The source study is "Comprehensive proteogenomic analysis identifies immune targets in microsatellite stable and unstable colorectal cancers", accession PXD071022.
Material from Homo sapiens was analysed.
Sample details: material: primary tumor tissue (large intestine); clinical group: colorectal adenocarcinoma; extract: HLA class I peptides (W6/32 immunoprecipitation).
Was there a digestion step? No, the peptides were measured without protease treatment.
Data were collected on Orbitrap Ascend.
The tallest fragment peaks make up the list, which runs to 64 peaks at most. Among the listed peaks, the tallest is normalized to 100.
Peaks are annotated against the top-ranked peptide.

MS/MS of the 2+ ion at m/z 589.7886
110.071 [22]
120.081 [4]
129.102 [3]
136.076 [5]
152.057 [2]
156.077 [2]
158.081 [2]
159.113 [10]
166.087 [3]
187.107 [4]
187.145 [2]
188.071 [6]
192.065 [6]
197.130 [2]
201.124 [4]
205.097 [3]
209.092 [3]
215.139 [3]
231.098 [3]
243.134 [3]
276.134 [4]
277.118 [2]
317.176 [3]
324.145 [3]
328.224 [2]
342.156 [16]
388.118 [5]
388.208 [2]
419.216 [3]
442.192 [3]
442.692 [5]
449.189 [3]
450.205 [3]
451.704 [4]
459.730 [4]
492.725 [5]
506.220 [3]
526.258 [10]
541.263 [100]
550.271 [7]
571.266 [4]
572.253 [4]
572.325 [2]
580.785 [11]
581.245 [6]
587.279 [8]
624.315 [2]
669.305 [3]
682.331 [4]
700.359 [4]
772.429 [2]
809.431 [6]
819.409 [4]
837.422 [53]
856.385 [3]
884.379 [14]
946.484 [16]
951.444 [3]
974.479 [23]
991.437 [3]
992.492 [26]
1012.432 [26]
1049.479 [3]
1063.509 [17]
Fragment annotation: immonium H at 110.07, a(2) at 201.12, y(1) at 205.10, y(2)-H2O at 324.15, y(2) at 342.16, int(LHH) at 388.21, b(7) 2+ at 419.22, parent-H2O 2+ at 580.79, b(5) at 587.28, b(6) at 700.36, a(7) at 809.43, b(7)-H2O at 819.41, b(7) at 837.42, a(8) at 946.48, b(8) at 974.48
Candidate sequences:
  EVSRDLHHW | 95%
Mods: none; Formula: C52H75N17O15; Calculated monoisotopic mass: 1177.5629 Da; Mass error: -0.2 ppm; Intensity explained: 34%; Bonds covered: 4 of 8; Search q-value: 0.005; Source protein: WD repeat-containing protein 81 (WDR81, Q562E7); Neutral mass: 1177.563 Da; Residues the ladder does not order: E1-D5